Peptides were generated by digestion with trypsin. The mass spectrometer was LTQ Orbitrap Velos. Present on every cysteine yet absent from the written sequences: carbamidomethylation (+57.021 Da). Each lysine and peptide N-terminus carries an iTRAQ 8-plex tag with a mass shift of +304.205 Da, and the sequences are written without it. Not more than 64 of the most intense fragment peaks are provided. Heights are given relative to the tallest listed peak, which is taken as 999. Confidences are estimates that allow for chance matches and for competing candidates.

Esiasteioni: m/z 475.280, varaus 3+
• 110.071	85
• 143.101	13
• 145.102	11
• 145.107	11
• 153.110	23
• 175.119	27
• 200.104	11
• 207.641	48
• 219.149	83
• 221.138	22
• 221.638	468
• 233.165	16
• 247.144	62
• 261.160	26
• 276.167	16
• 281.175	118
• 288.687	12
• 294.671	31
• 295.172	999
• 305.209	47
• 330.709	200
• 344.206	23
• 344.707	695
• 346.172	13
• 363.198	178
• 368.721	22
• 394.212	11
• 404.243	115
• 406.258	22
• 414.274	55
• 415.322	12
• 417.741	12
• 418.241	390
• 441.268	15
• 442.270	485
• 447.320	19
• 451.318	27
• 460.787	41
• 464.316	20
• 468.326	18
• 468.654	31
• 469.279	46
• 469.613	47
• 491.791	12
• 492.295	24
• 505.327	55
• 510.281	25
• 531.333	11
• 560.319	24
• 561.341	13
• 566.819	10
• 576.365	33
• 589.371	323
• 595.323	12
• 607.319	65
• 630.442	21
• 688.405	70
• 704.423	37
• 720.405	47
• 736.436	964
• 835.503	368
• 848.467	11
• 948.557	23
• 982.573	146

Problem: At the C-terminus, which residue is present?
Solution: R (arginine).

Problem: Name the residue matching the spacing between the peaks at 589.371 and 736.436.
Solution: The step is 147.065; phenylalanine (F) has residue mass 147.068 and matches it.

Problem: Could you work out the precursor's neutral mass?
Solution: The calculation (m/z − 1.00728) × 3 returns 1422.818 Da.

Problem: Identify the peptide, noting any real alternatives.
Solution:
  HFVFLLSTR, probability 99%

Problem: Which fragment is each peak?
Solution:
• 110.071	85 Imm-H
• 143.101	13 ?
• 145.102	11 ?
• 145.107	11 ?
• 153.110	23 ?
• 175.119	27 y1
• 200.104	11 ?
• 207.641	48 ?
• 219.149	83 int(FV-CO)
• 221.138	22 ?
• 221.638	468 b1^2+
• 233.165	16 int(FL-CO)
• 247.144	62 int(FV)
• 261.160	26 int(FL)
• 276.167	16 y2
• 281.175	118 ?
• 288.687	12 ?
• 294.671	31 ?
• 295.172	999 b2^2+
• 305.209	47 ?
• 330.709	200 ?
• 344.206	23 ?
• 344.707	695 b3^2+
• 346.172	13 y3-NH3
• 363.198	178 y3
• 368.721	22 y6^2+
• 394.212	11 int(FVF)
• 404.243	115 ?
• 406.258	22 ?
• 414.274	55 a1
• 415.322	12 ?
• 417.741	12 ?
• 418.241	390 b4^2+
• 441.268	15 ?
• 442.270	485 b1
• 447.320	19 ?
• 451.318	27 ?
• 460.787	41 ?
• 464.316	20 ?
• 468.326	18 ?
• 468.654	31 ?
• 469.279	46 precursor-H2O^3+
• 469.613	47 precursor-NH3^3+
• 491.791	12 y8^2+
• 492.295	24 ?
• 505.327	55 ?
• 510.281	25 ?
• 531.333	11 b6^2+
• 560.319	24 ?
• 561.341	13 a2
• 566.819	10 ?
• 576.365	33 ?
• 589.371	323 y5
• 595.323	12 ?
• 607.319	65 ?
• 630.442	21 ?
• 688.405	70 b3
• 704.423	37 ?
• 720.405	47 ?
• 736.436	964 y6
• 835.503	368 y7
• 848.467	11 ?
• 948.557	23 b5
• 982.573	146 y8

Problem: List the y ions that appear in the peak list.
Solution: y1, y2, y3, y5, y6, y7 and y8.

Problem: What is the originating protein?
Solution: Uncharacterized protein (PHATR_51604, B5Y557), residues 424 to 432.

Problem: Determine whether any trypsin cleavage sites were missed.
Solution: No missed sites.